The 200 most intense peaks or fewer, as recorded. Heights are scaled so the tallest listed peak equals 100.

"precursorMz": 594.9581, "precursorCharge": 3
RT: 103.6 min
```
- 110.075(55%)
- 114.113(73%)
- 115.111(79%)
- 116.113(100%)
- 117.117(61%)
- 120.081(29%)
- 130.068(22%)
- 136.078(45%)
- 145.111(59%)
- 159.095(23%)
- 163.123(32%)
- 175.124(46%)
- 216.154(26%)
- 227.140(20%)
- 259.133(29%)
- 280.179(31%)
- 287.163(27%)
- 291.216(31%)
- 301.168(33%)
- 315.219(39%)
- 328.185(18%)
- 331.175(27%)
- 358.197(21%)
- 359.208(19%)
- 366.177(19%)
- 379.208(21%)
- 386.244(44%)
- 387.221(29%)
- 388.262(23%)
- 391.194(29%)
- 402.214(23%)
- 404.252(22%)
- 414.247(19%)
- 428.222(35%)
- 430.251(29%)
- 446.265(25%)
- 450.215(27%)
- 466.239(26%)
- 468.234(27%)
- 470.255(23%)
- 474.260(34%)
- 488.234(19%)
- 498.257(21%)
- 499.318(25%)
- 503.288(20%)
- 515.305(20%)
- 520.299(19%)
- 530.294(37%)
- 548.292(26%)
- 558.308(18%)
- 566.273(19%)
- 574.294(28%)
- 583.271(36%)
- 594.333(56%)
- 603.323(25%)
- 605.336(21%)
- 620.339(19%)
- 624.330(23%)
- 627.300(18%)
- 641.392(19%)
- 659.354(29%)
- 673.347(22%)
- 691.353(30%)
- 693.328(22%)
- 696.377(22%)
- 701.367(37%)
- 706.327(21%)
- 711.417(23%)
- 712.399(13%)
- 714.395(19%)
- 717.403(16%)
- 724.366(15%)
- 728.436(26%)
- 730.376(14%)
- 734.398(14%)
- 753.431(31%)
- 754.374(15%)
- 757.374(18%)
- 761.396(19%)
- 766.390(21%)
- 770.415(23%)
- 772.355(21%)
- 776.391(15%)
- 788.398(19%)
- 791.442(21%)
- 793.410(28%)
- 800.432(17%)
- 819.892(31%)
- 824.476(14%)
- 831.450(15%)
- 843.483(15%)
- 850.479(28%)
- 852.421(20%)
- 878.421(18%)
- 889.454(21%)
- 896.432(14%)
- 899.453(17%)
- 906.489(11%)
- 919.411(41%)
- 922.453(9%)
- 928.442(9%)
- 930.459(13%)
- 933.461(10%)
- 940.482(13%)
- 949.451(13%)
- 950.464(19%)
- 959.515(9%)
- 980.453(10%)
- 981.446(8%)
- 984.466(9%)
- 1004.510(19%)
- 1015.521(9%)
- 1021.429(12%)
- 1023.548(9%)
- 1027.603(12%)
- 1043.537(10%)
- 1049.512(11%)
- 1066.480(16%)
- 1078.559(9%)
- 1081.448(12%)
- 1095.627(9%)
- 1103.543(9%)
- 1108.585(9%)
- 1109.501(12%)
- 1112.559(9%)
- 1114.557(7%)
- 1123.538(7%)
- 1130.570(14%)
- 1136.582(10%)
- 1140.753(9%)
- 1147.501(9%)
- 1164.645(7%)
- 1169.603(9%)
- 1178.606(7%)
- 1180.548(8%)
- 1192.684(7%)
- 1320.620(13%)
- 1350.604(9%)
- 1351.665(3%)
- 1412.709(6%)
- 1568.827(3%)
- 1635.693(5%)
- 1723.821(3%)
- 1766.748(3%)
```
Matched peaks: 659.354 [y5]; 788.398 [y6 +E]; 754.374 [y12^2]; 446.265 [b3 +[+144.1021]-MGL]; 717.403 [b5 +DR]; 498.257 [b7^2 +FM]; 627.300 [b9^2 +EE]; 1320.620 [y10-NH3]; 120.081 [imm. F]; 145.111 [cleaved tag]; 114.113 [tag reporter]; 115.111 [tag reporter]; 116.113 [tag reporter]; 117.117 [tag reporter]
Potential peptides:
* [+144.1021]-MGLDRFMEEVQQR (90%)
Modifications: an iTRAQ 4-plex tag on the N-terminus
Monoisotopic mass: 1781.8675 Da
Protein: Sulfite reductase [NADPH] hemoprotein beta-component (cysI, B5EQW2)
Residues: 306-318
Organism: Acidithiobacillus ferrooxidans
Precursor neutral mass: 1781.852 Da

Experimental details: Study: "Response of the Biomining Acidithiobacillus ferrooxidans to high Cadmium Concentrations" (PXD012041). In terms of species, the sample is from Acidithiobacillus ferrooxidans ATCC 53993. Sample conditions: strain: ATCC 53993; material: cells; itraq mix: control (114), adapted to 100 mM CdSO4 (115), 60 min shock in 75 mM CdSO4 (116). Protease: trypsin. The instrument in this experiment was TripleTOF 5600.